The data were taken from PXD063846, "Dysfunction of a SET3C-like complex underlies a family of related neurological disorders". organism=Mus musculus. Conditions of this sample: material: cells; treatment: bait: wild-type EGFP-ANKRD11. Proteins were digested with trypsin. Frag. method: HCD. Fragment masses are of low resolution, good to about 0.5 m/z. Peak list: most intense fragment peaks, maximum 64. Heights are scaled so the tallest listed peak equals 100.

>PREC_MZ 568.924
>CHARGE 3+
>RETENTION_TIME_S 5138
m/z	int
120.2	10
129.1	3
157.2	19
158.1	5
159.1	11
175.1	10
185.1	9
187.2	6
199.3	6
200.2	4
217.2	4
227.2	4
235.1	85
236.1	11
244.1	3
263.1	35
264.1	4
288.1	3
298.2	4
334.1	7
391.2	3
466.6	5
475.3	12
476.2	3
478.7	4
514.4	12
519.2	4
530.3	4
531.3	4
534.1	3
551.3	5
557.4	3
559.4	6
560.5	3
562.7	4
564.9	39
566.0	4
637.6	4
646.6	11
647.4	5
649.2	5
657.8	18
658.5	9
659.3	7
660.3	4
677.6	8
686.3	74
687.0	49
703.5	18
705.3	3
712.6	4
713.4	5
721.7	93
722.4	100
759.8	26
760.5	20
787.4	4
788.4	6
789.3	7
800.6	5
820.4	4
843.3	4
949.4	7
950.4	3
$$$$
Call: DFAGWTALH[Carbamidomethyl]EAC[Carbamidomethyl]NR (favoured, 70%)
Measured neutral mass: 1703.750 Da
Annotation: immonium F 120.2, y1-H2O 157.2, immonium W 159.1, y1 175.1, a2 235.1, b2 263.1, b3 334.1, b4 391.2, y8++ 514.4, y9++ 564.9, y10++ 657.8, y11-H2O++ 677.6, y11++ 686.3, y12++ 721.7, y6 843.3